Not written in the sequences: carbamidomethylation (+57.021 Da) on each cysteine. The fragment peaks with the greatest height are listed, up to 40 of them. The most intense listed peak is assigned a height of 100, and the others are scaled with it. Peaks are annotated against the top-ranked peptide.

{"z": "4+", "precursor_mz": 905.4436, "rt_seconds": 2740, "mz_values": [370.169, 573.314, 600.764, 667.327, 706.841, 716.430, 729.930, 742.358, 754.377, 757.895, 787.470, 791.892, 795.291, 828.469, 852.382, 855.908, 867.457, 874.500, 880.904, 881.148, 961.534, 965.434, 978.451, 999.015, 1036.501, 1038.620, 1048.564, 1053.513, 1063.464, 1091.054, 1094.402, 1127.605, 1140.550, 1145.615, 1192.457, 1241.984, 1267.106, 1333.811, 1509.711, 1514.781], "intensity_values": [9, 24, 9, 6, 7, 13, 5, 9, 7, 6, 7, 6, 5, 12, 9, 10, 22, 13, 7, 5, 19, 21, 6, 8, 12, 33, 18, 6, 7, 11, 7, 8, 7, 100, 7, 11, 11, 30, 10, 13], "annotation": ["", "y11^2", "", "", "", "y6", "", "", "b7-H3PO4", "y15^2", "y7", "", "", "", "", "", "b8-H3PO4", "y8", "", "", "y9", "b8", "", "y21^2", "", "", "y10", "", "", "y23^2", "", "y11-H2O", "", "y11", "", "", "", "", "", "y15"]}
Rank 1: AKS(+79.97)QEEVLPSSTTPSPGGALSPSGQPSSSATEVVLR
Est. probability: 90%
PTMs: phosphorylation on S3
Chemical formula: C149H249N42O60P
Theoretical neutral mass: 3617.7462 Da
Explained intensity: 54%
Cleavages seen: 10 of 35
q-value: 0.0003
Source protein: Bridging integrator 2 (BIN2, Q9UBW5)
Organism: Homo sapiens
Precursor neutral mass: 3617.745 Da
Residues the ladder does not order: A1-L8, P9-T13, P14-S15, P16-S21, P22-Q25, T31-R36

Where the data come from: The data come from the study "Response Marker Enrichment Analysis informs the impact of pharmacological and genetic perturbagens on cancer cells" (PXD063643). The sample derives from Homo sapiens. The sample: strain: P31/FUJ; material: acute myeloid leukaemia cell line cells; health: acute myeloid leukaemia; treatment: cytarabine; dose: 2 µM; time: 6 h; extract: phosphopeptide enrichment (TiO2). The protease used was trypsin. Data acquired on Q Exactive.